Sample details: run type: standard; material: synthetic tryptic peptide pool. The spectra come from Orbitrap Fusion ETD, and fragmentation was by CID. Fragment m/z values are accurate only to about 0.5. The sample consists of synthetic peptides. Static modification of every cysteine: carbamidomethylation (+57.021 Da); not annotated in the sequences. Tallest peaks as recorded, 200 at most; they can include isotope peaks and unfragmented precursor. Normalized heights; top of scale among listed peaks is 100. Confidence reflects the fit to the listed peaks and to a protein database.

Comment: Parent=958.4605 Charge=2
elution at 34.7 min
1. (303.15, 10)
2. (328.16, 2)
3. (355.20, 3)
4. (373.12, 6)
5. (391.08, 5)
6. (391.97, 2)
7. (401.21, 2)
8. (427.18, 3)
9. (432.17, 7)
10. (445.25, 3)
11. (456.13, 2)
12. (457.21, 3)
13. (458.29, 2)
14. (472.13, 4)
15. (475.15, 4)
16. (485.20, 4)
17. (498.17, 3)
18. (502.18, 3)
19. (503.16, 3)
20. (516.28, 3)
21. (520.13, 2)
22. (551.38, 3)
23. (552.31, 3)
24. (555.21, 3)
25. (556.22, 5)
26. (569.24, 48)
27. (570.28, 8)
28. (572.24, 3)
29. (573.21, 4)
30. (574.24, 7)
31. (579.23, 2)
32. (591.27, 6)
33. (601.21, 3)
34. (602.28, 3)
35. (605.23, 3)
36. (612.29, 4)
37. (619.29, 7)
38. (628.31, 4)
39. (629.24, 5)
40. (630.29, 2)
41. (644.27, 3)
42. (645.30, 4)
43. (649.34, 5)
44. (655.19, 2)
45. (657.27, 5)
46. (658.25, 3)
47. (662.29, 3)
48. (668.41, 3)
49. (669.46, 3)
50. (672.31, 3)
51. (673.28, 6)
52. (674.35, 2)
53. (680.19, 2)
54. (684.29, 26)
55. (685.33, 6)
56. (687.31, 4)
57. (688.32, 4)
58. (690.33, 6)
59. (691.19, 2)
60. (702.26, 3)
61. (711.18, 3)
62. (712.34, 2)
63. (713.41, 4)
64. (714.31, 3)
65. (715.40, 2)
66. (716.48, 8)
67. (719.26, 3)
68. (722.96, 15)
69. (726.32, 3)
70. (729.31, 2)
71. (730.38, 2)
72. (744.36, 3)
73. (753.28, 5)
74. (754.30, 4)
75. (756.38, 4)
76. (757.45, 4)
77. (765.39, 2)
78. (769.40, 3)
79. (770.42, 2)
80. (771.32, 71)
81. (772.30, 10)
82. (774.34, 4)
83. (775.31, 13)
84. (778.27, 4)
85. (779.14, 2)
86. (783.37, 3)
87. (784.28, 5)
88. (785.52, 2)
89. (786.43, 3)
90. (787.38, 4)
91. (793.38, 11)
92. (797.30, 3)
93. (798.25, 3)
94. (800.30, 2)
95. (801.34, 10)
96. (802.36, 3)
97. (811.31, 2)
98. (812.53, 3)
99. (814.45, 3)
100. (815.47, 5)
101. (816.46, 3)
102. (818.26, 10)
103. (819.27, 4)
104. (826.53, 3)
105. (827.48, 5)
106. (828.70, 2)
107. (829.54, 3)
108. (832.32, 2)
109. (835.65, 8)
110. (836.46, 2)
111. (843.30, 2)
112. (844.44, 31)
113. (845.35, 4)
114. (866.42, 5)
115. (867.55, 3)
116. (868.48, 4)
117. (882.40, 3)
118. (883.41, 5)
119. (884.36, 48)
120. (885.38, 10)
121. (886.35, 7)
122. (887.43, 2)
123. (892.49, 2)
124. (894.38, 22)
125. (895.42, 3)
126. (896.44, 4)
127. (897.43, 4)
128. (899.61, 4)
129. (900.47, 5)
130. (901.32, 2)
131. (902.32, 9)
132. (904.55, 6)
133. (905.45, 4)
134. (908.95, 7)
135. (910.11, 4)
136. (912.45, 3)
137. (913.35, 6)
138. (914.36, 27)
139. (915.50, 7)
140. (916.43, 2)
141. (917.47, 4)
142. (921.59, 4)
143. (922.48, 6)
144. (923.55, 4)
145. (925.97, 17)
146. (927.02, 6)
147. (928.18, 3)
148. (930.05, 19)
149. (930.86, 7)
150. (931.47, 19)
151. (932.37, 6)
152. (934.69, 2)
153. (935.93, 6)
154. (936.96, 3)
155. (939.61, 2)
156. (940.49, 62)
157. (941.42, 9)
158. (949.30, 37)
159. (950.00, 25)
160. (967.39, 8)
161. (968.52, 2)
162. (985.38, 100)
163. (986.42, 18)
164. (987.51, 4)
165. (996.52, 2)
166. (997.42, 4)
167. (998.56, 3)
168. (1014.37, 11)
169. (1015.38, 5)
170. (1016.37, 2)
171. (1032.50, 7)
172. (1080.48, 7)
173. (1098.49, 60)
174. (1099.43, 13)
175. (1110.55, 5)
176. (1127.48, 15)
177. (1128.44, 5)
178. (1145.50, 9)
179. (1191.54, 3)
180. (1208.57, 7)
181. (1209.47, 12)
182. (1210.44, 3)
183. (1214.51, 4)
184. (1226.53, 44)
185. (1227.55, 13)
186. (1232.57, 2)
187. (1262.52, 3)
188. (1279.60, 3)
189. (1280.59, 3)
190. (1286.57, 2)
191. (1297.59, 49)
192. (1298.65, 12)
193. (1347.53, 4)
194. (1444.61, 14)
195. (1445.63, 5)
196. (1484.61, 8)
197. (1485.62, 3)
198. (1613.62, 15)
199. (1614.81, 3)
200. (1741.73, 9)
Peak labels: y2 = 303.15, y3 = 432.17, y4 = 569.24, y5 = 684.29, y6 = 771.32, y7 = 884.36, y8 = 985.38, y9 = 1098.49, y10 = 1226.53, y11 = 1297.59, y12 = 1444.61, y12++ = 722.96, y14++ = 844.44, b4 = 472.13, b5 = 619.29, b6 = 690.33, b7 = 818.26, b8 = 931.47, b9 = 1032.50, b10 = 1145.50, b11 = 1232.57, b12 = 1347.53, b13 = 1484.61, b14 = 1613.62, b15 = 1741.73, y6-H2O = 753.28, y8-H2O = 967.39, y9-H2O = 1080.48, y10-H2O = 1208.57, y10-NH3 = 1209.47, y11-H2O = 1279.60, b5-H2O = 601.21, b5-NH3 = 602.28, b6-H2O = 672.31, b6-NH3 = 673.28, b7-H2O = 800.30, b7-NH3 = 801.34, b8-H2O = 913.35, b8-NH3 = 914.36, b9-H2O = 1014.37, b10-H2O = 1127.48, b11-H2O = 1214.51, a5 = 591.27, a6 = 662.29, precursor-H2O++ = 949.30, y4 isotope = 570.28, b6-NH3 isotope = 674.35, y5 isotope = 685.33, b6 isotope = 691.19, y6 isotope = 772.30, b7-NH3 isotope = 802.36, b7 isotope = 819.27, y7 isotope = 885.38, b8-NH3 isotope = 915.50, b8 isotope = 932.37, y8-H2O isotope = 968.52, y8 isotope = 986.42, y9 isotope = 1099.43, y10-NH3 isotope = 1210.44, y10 isotope = 1227.55, y11 isotope = 1298.65, y12 isotope = 1445.63, b13 isotope = 1485.62, b14 isotope = 1614.81
Sequence: VENEFAQLTLSDHEQR (confidence 99%)
Modified residues: none
Calculated monoisotopic mass: 1914.9072 Da
Precursor error: -0.4 ppm
Bonds covered: 13 of 15
Neutral mass: 1914.906 Da